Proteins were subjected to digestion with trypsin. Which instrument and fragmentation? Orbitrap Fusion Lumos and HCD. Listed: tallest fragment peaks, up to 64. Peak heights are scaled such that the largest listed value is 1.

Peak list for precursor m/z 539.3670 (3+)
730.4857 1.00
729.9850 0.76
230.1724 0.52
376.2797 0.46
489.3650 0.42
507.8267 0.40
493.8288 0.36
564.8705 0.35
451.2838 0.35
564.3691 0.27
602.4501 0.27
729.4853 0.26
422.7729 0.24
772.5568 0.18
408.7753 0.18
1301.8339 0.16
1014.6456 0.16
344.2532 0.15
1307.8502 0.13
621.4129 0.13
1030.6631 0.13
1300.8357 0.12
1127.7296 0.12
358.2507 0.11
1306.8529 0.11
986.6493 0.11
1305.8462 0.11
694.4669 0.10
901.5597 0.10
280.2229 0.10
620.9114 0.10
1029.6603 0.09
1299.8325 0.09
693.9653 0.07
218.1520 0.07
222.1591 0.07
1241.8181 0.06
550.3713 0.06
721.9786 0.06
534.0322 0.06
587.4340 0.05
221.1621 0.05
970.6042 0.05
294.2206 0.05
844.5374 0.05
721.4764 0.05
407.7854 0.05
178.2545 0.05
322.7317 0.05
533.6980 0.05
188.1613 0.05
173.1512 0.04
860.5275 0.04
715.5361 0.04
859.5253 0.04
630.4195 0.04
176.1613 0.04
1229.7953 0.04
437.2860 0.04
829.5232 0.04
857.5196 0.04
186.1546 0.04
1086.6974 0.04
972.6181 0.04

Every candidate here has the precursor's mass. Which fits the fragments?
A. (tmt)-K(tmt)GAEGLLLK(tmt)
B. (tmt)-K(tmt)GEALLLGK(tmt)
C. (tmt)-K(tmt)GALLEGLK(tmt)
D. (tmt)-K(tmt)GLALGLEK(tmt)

Choice A, (tmt)-K(tmt)GAEGLLLK(tmt). In terms of matched b and y ions, the counts are 19 for A, 10 for B, 11 for C and 7 for D.

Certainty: 99%
Marked peaks:
| m/z | ion |
|---|---|
| 230.1724 | whole tag |
| 294.2206 | b1²⁺ |
| 322.7317 | b2²⁺ |
| 358.2507 | b3²⁺ |
| 376.2797 | y1 |
| 422.7729 | b4²⁺ |
| 451.2838 | b5²⁺ |
| 489.3650 | y2 |
| 507.8267 | b6²⁺ |
| 564.3691 | b7²⁺ |
| 564.8705 | b7²⁺ isotope |
| 587.4340 | b1 |
| 602.4501 | y3 |
| 620.9114 | b8²⁺ |
| 621.4129 | b8²⁺ isotope |
| 715.5361 | y4 |
| 772.5568 | y5 |
| 844.5374 | b4 |
| 901.5597 | b5 |
| 986.6493 | a6 |
| 1014.6456 | b6 |
| 1029.6603 | y8 |
| 1127.7296 | b7 |